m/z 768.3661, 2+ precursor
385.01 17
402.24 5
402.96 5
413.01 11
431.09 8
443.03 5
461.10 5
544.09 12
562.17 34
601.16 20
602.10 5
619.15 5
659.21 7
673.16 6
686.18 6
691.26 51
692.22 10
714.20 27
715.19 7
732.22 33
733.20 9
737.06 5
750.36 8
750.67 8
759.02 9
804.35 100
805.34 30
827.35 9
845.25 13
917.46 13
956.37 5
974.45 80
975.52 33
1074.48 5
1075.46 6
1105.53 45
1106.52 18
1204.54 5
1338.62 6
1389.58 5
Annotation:
ion	m/z
y4	461.10
y6	691.26
y7	804.35
y8	917.46
y9	974.45
y10	1105.53
y11	1204.54
b4	431.09
b6	619.15
b7	732.22
b8	845.25
b10	1075.46
y4-18	443.03
y6-18	673.16
b4-18	413.01
b5-18	544.09
b6-18	601.16
b7-18	714.20
b8-18	827.35
b5 or y5	562.17
prec-18^2+	759.02
b6-18 M+1	602.10
y6 M+1	692.22
b7-18 M+1	715.19
b7 M+1	733.20
y7 M+1	805.34
y9 M+1	975.52
y10 M+1	1106.52
Putative IDs:
1. ESDVMGIIETQGEK, probability 99%
Mods: none
Formula: C63H106N16O26S
Precursor error: -0.5 ppm
Matched intensity: 88%
Backbone bonds with an ion: 7 of 13
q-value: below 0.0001

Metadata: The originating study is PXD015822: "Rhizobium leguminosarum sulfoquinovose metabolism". Derived from Rhizobium cf. leguminosarum. Conditions of this sample: material: whole cell lysate; treatment: sulfoquinovose. The protease here was trypsin. Run on LTQ Orbitrap Elite, fragmented with CID. Fragment tolerance: 0.5 m/z.